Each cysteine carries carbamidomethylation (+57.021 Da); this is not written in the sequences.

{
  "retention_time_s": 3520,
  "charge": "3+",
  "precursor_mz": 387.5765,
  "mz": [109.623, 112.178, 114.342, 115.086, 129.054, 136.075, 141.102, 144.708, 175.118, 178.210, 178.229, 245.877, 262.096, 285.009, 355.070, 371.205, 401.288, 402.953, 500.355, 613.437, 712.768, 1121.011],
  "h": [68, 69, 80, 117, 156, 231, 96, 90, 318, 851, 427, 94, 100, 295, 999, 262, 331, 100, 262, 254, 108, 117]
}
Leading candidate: AAYK(gg)LVLIR (confidence 99%)
Modified residues: a diglycine remnant of ubiquitin on K4; Monoisotopic mass: 1159.7077 Da; Matched intensity: 28%; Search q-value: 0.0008
Fragment ions: a2 115.086, Imm-Y 136.075, y1 175.118, y3 401.288, y4 500.355, y5 613.437

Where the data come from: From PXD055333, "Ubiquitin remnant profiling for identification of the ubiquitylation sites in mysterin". The origin of the sample is Homo sapiens. The sample: strain: HEK293T; material: cells; genotype: mysterin ATPase mutant (K2426A/K2775A) overexpression; extract: K-ε-GG ubiquitin remnant peptide enrichment. Proteins were subjected to digestion with trypsin. Fragmentation was carried out by HCD, with Orbitrap Fusion Lumos as the instrument.